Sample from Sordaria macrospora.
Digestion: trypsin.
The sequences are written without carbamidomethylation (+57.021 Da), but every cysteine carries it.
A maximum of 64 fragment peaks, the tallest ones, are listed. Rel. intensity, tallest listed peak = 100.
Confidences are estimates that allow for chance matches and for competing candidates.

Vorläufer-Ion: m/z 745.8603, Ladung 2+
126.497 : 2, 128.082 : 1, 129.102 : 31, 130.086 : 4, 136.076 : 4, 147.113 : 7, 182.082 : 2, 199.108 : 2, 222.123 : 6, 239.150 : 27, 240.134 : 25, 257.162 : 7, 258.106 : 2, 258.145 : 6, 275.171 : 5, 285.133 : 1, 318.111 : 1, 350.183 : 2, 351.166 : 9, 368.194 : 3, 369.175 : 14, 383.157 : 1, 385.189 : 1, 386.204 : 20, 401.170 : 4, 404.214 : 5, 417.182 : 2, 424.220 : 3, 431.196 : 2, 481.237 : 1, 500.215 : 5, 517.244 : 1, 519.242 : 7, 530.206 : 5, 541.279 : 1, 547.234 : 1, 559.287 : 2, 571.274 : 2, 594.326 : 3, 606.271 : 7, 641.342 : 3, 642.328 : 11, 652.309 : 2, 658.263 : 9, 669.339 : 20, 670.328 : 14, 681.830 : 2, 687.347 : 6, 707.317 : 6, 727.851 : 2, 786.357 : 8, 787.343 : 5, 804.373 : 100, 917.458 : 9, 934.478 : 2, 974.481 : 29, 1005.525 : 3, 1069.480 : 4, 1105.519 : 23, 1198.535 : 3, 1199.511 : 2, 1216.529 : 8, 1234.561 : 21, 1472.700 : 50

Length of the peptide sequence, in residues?
13 residues long.

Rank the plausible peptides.
QKEMGLPTSDEQK - 99%

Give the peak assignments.
y1-H2O 129.102
y1-NH3 130.086
y1 147.113
int PT 199.108
b2-H2O 239.150
b2-NH3 240.134
b2 257.162
int EQ 258.106
y2-NH3 258.145
y2 275.171
int EMG 318.111
b3-H2O 368.194
b3-NH3 369.175
b3 386.204
int PTSD 401.170
y3 404.214
int EMGL 431.196
b4-NH3 500.215
b4 517.244
y4 519.242
int PTSDE 530.206
y5 606.271
int PTSDEQ 658.263
b6-H2O 669.339
b6-NH3 670.328
y12²⁺ 681.830
b6 687.347
y6 707.317
y7-H2O 786.357
y7-NH3 787.343
y7 804.373
y8 917.458
y9 974.481
y10 1105.519
b11-H2O 1198.535
b11-NH3 1199.511
y11 1234.561

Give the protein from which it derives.
Nuclear movement protein nudC (SMACR_05775, A0A8S8ZL94), residues 157 to 169.

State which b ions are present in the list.
b2, b3, b4 and b6.